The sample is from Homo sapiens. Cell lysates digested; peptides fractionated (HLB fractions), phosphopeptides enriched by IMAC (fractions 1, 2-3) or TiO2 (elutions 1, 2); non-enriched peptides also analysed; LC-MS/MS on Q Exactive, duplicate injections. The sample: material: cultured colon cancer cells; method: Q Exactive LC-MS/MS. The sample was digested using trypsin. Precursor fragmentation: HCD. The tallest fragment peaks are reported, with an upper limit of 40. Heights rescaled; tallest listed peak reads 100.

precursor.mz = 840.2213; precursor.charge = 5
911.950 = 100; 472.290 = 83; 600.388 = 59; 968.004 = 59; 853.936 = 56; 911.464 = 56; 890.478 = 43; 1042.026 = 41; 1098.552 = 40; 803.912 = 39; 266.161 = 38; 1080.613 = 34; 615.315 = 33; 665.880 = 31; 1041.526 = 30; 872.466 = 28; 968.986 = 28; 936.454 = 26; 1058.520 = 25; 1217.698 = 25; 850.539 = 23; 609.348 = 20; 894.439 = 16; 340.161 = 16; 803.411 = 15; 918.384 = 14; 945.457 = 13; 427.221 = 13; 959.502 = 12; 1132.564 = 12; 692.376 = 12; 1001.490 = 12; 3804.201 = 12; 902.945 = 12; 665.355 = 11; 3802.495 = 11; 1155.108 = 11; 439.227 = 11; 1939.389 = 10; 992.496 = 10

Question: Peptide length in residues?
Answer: Peptide length = 36 residues.

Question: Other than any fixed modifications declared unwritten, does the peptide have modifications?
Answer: Yes - carbamidomethylation on C24.

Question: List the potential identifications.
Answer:
- HKPELSPTPQNVQTDDTLNFLDTC[Carbamidomethyl]DLHTEHIKPSLR (secure, 99%)

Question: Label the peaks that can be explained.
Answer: y4 472.290; y5 600.388; y7 850.539; y9 1080.613; y10 1217.698; y10 2+ 609.348; y11 2+ 665.880; y13 2+ 803.411; y14 2+ 853.936; y15 2+ 911.464; y16 2+ 968.004; y17 2+ 1041.526; y18 2+ 1098.552; y19 2+ 1155.108; b2 266.161; b6 692.376; b8 890.478; b11 2+ 615.315; b16 2+ 894.439; b18 2+ 1001.490; b19 2+ 1058.520; y15-NH3 2+ 902.945; b8-H2O 872.466; b17-NH3 2+ 936.454; b18-H2O 2+ 992.496; internal PQN 340.161; internal PELS 427.221; y17 2+ 13C 1042.026

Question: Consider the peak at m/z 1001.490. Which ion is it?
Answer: It is b18 2+ at m/z 1001.490: the first 18 residues (HKPELSPTPQNVQTDDTL), charge 2+.

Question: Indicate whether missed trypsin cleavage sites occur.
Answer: No.

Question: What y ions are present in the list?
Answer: y4, y5, y7, y9, y10, y11, y13, y14, y15, y16, y17, y18 and y19.